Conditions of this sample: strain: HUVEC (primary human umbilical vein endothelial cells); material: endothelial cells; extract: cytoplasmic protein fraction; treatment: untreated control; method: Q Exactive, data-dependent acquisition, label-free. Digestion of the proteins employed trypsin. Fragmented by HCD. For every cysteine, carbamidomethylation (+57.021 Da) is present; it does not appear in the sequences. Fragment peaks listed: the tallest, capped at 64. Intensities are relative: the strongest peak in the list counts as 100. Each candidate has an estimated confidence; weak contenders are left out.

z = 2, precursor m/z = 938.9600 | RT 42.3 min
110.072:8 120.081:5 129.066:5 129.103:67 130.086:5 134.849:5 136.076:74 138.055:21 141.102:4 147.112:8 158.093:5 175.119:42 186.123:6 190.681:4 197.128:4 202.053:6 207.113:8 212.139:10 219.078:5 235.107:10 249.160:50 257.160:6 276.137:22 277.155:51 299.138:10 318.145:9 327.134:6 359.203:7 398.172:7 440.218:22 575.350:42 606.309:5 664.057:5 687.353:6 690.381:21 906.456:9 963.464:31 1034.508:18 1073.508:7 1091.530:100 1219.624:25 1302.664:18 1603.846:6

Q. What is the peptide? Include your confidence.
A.
1. LYYAM(ox)KGAGTDDSTLVR (near certain, 99%)

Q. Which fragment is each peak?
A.
m/z 175.119: y1
m/z 575.350: y5
m/z 690.381: y6
m/z 906.456: y8
m/z 963.464: y9
m/z 1034.508: y10
m/z 1091.530: y11
m/z 1219.624: y12
m/z 277.155: b2
m/z 440.218: b3
m/z 158.093: y1-NH3
m/z 257.160: y2-NH3
m/z 1073.508: y11-H2O
m/z 1302.664: y13-CH4SO
m/z 249.160: a2
m/z 129.066: int(GA)
m/z 186.123: int(KG)
m/z 207.113: int(YA-CO)
m/z 219.078: int(AM(ox))
m/z 235.107: int(YA)
m/z 276.137: int(M(ox)K)
m/z 299.138: int(YY-CO)
m/z 327.134: int(YY)
m/z 398.172: int(YYA)
m/z 136.076: imm(Y)

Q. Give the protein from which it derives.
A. Annexin A7 (ANXA7, P20073), residues 425 to 441.